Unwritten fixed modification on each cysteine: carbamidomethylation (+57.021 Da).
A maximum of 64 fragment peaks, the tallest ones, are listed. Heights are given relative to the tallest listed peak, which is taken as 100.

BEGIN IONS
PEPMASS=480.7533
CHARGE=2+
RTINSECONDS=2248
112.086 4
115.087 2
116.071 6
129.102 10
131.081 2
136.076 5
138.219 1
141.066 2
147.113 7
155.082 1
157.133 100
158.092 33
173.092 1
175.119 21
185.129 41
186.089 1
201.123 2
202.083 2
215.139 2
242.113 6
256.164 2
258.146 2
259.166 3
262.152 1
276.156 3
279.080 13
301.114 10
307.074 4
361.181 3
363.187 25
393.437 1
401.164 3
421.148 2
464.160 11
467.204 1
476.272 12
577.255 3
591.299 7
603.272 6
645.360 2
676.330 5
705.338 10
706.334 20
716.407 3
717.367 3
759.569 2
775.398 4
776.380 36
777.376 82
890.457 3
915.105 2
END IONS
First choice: ALANDISEK
Chance of being right: 0.99
Mods: none | Error: -0.3 ppm | Intensity explained: 57% | Cleavages seen: 7 of 8 | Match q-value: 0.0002 | From protein: Dynein axonemal heavy chain 7 (Dhc36C, A0A6H2EJG3) | Residues: 3163-3171 | Taxon: Drosophila melanogaster | Precursor neutral mass: 959.492 Da | Order not fixed by the main ion series: A1-L2
Fragment matches:
157.133	a2+
185.129	b2+
776.380	y7+
158.092	internal AN-CO
363.187	y3+
476.272	y4+
705.338	y6+
301.114	internal AND
129.102	y1-H2O+
147.113	y1+
591.299	y5+
276.156	y2+
258.146	y2-H2O+
201.123	internal IS
256.164	b3+
186.089	internal AN

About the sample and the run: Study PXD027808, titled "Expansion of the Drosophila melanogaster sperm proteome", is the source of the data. Sample origin: Drosophila melanogaster. Peptides were generated by digestion with trypsin. The instrument in this experiment was Q Exactive.